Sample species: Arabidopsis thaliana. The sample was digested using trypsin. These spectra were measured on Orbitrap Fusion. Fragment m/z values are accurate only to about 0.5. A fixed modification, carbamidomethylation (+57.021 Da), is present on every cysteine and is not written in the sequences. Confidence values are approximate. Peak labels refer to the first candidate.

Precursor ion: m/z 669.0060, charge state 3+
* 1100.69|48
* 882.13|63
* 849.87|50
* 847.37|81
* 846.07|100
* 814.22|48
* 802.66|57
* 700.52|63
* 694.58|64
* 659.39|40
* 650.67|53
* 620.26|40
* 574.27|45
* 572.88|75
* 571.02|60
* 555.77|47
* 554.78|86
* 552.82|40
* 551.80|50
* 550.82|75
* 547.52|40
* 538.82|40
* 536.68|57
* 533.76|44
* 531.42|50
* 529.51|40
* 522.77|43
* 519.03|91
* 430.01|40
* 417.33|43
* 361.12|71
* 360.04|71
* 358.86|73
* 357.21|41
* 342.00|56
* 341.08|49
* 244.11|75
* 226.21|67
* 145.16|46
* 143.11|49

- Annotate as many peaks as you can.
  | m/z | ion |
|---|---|
| 417.33 | y(3) +NKR |
| 700.52 | y(6) +GLI |
| 847.37 | y(7) +M[Oxidation] |
| 1100.69 | y(10) +GPV |
| 550.82 | y(10)++ |
| 694.58 | y(13)++ +ASE |
| 802.66 | y(15)++ +SE |
| 846.07 | y(16)++ +S |
| 143.11 | b(2) +AA |
| 244.11 | b(3) +T |

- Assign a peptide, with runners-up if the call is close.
  AATASSEASEGPVM[Oxidation]GLINKR
Match confidence: firm

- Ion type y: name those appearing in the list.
  y3, y6, y7, y10, y13, y15 and y16.